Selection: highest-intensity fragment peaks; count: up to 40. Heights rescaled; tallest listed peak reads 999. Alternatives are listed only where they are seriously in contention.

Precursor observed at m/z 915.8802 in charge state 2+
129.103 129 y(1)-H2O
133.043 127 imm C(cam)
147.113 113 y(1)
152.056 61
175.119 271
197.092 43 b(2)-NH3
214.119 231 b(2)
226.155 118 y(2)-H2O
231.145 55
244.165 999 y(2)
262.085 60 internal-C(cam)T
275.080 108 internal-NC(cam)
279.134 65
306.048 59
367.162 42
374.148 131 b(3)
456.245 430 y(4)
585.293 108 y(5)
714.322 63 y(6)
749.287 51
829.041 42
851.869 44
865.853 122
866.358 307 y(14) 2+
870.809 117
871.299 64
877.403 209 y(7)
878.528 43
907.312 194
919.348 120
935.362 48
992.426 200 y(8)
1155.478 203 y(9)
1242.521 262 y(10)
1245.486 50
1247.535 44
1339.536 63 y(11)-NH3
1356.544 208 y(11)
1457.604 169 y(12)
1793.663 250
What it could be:
#1 VNC(cam)TNSYDYEEPDPK	0.99
Modifications: carbamidomethylation on C3 | Molecular formula: C77H111N19O31S | Calculated monoisotopic mass: 1829.7414 Da | Backbone bonds with an ion: 13 of 14 | Species: Homo sapiens | Observed mass: 1829.746 Da | Stretches of unproven order: P12-D13

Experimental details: The biological material was derived from Homo sapiens. The sample: material: peripheral blood mononuclear cell nuclear extract; treatment: none (nuclear proteome); extract: nuclear extract, FASP digest; method: label-free, SAX fractionation; fraction: SAX pH 3. Precursor fragmentation: HCD.